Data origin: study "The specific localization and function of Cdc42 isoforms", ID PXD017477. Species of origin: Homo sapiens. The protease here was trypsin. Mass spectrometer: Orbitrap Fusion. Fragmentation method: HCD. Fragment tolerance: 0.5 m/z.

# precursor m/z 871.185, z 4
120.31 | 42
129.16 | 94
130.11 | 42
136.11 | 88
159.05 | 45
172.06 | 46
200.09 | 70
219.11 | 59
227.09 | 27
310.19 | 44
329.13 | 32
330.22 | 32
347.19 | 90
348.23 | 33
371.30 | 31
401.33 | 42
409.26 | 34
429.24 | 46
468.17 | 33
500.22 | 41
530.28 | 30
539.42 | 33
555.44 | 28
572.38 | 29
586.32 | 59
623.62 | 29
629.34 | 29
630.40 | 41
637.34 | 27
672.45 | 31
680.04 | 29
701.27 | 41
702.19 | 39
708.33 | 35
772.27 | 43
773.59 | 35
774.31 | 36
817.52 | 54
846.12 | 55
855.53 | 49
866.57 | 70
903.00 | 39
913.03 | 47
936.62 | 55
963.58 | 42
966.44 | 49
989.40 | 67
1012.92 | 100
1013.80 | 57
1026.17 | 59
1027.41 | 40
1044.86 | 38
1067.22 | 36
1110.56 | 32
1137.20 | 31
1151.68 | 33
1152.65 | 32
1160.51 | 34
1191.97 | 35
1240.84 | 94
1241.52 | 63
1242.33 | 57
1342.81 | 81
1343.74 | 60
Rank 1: QAFVAGGAGGGEPPHVPHHISDVLSDITYYVYK (fairly confident, 90%)
Modified residues: none
Elemental formula: C160H233N41O47
Calculated monoisotopic mass: 3480.7103 Da
Matched intensity: 27%
Backbone bonds with an ion: 9 of 32
Measured neutral mass: 3480.711 Da
Order not shown by the fragments: Q1-A2, V4-A5, G6-E12, P14-L24, S25-Y29, Y32-K33
Annotation:
  120.31 immonium F
  129.16 y1-H2O
  136.11 immonium Y
  172.06 a2
  200.09 b2
  310.19 y2
  347.19 b3
  409.26 y3
  555.44 y4-NH3
  572.38 y4
  989.40 y28 3+
  1151.68 y9
  1191.97 y20 2+
  1240.84 y21 2+